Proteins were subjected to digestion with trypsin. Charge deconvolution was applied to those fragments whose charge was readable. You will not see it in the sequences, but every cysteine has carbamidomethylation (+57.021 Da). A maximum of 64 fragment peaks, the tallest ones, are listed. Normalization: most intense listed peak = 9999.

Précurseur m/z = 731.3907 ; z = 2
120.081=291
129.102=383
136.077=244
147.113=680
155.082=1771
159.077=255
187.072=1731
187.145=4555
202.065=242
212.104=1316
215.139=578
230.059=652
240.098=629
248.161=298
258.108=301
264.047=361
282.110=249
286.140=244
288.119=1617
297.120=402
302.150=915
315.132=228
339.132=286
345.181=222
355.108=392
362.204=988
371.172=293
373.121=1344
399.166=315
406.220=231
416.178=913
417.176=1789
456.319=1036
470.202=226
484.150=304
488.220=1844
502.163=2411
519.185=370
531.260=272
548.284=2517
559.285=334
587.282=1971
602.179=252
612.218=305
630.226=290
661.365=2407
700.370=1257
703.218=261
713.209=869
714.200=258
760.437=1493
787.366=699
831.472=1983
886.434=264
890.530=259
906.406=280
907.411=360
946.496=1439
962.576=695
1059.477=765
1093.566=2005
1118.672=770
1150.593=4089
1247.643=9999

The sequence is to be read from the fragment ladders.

From precursor m/z 731.3907 and charge 2+, the neutral mass comes to 1460.767 Da.

y series, read from the C-terminus, beginning at water plus a proton (19.018):
y1 147.113: +128.095 = K
y2 248.161: +101.048 = T
y3 362.204: +114.043 = N
y4 548.284: +186.080 = W
y5 661.365: +113.081 = L/I
y6 760.437: +99.072 = V
y7 831.472: +71.035 = A
y8 946.496: +115.024 = D
y9 1093.566: +147.070 = F
y10 1150.593: +57.027 = G
y11 1247.643: +97.050 = P
Beyond the last y ion, up to the whole peptide (MH+): 214.13 = a mass that would fit L/I + T

These singly charged ions give only part of the sequence: <gap 214.13>PGFDAVLWNTK. I and L are not distinguished.

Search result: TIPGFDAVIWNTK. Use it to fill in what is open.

The gap of 214.13 is TI, calculated 214.132.
Total: 1460.766 Da calculated, 1460.767 Da from the precursor.

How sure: 99%
Interpreted peaks:
imm. F: 120.081
y1-H2O: 129.102
y1: 147.113
PG internal: 155.082
DA-CO internal: 159.077
DA internal: 187.072
a2: 187.145
b2: 215.139
y2: 248.161
DAV internal: 286.140
PGF internal: 302.150
y3-NH3: 345.181
y3: 362.204
PGFD internal: 417.176
y4-NH3: 531.260
y4: 548.284
PGFDAV internal: 587.282
y5: 661.365
y6: 760.437
y7: 831.472
y8: 946.496
y9: 1093.566
y10: 1150.593
y11: 1247.643